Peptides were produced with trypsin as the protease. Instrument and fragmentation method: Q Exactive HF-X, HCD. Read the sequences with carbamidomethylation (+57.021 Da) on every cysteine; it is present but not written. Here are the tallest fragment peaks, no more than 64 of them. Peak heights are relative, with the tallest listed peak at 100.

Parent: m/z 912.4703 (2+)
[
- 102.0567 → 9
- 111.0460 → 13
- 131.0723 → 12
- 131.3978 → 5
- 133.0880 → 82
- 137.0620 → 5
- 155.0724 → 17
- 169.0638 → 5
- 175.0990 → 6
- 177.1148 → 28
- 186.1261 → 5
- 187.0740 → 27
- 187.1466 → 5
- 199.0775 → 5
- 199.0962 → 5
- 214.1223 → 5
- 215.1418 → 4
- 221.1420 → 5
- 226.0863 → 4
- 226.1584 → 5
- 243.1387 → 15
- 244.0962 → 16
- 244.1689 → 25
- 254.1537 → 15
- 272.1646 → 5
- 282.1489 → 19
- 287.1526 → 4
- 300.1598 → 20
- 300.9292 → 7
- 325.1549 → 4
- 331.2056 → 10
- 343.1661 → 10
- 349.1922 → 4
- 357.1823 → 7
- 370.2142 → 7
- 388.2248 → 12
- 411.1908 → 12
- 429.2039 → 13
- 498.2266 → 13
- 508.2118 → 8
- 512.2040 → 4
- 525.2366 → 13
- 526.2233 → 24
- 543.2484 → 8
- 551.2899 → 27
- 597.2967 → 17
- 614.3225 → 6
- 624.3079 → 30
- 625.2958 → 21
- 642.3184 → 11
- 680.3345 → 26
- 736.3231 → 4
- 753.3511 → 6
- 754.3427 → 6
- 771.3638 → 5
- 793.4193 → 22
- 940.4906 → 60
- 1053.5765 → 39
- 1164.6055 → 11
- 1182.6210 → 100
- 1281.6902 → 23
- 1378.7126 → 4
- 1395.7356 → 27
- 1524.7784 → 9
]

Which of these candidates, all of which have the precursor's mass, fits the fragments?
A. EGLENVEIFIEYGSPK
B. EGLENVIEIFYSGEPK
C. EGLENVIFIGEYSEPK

A
Looking at matched b and y ions, we get 17 for A, 12 for B and 10 for C.

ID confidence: near certain, 99%
Fragment annotation: [(102.0567, "a1"), (169.0638, "b2-H2O"), (186.1261, "int NV-CO"), (187.0740, "b2"), (214.1223, "int NV"), (215.1418, "int LE-CO"), (226.0863, "int EN-H2O"), (226.1584, "y2-H2O"), (243.1387, "int LE"), (244.0962, "int EN"), (244.1689, "y2"), (272.1646, "a3"), (282.1489, "b3-H2O"), (300.1598, "b3"), (325.1549, "int ENV-H2O"), (331.2056, "y3"), (343.1661, "int ENV"), (357.1823, "int LEN"), (370.2142, "y4-H2O"), (388.2248, "y4"), (411.1908, "b4-H2O"), (429.2039, "b4"), (525.2366, "b5-H2O"), (526.2233, "b5-NH3"), (543.2484, "b5"), (551.2899, "y5"), (614.3225, "a6"), (624.3079, "b6-H2O"), (625.2958, "b6-NH3"), (642.3184, "b6"), (680.3345, "y6"), (753.3511, "b7-H2O"), (754.3427, "b7-NH3"), (771.3638, "b7"), (793.4193, "y7"), (940.4906, "y8"), (1053.5765, "y9"), (1164.6055, "y10-H2O"), (1182.6210, "y10"), (1281.6902, "y11"), (1378.7126, "y12-NH3"), (1395.7356, "y12"), (1524.7784, "y13")]